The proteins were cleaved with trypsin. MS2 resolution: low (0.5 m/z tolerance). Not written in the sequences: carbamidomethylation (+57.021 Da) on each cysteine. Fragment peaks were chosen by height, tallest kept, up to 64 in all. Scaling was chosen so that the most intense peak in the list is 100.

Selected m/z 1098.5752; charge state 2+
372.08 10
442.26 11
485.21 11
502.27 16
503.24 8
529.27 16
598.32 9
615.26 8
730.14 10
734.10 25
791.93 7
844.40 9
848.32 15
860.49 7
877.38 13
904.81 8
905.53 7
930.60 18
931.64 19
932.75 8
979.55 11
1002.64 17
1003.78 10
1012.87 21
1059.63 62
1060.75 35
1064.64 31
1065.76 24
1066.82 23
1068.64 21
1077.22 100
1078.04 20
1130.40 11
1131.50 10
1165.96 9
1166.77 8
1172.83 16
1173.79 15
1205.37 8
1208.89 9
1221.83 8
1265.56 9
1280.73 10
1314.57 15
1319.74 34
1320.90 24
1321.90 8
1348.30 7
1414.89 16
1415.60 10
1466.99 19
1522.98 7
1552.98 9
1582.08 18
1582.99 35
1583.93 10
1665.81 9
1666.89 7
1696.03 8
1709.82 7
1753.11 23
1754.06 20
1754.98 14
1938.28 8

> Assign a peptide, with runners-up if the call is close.
(+43.01)-ESEIIDFFLGASLKDEVLK, high

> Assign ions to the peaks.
{"502.27": "b4+", "615.26": "b5+", "734.10": "y13++", "844.40": "y7+", "848.32": "y15++", "860.49": "b7-NH3+", "877.38": "b7+", "904.81": "y16++", "931.64": "y8+", "932.75": "y8+ isotope", "1002.64": "y9+", "1003.78": "y9+ isotope", "1012.87": "y18++", "1059.63": "y10+", "1060.75": "y10+ isotope", "1172.83": "y11+", "1173.79": "y11+ isotope", "1265.56": "b11+", "1319.74": "y12+", "1320.90": "y12+ isotope", "1466.99": "y13+", "1582.08": "y14+"}

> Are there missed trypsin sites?
Total missed: 1 (after K14).

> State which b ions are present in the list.
b4, b5, b7 and b11.

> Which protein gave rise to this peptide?
Small ribosomal subunit protein uS5 (RPS2, P15880, Homo sapiens), residues 90 to 108; the same sequence is also encoded elsewhere (other genes: 1).